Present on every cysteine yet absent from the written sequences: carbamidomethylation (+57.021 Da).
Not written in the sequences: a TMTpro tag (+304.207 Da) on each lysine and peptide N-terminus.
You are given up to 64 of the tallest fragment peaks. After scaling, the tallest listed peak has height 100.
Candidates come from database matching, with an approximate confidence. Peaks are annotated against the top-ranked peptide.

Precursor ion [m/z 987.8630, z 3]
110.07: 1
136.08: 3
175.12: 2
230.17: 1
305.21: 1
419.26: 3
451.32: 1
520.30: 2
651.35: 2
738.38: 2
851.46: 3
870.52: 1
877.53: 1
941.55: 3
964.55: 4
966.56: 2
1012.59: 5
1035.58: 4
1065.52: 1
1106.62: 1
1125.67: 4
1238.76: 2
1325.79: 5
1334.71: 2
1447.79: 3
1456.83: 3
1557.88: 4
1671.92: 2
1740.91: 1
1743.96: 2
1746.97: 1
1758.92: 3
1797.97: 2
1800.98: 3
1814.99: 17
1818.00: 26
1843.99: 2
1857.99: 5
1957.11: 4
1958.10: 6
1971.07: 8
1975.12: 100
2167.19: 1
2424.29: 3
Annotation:
b6 877.53
b15 1758.92
b16 +V 1857.99
b17 +I 1971.07
b19 +PV 2167.19
b22 +AEG 2424.29
b15-H2O 1740.91
b24-H2O++ 1334.71
imm(H) 110.07
imm(Y) 136.08
cleaved tag 305.21
Likeliest peptide: TLTGTVIDSGDGVTHVIPVAEGYVIGS
Certainty: 60%
Observed mass: 2960.567 Da

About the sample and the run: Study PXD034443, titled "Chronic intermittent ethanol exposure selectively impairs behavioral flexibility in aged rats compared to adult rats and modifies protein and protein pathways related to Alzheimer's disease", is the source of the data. Sample: Rattus norvegicus. The sample: material: hippocampus; time: aged (70 weeks old at start); tmt mix: ethanol gavage and water gavage rats; fraction: 22. Cleaved with trypsin. The mass spectrometer was Q Exactive HF.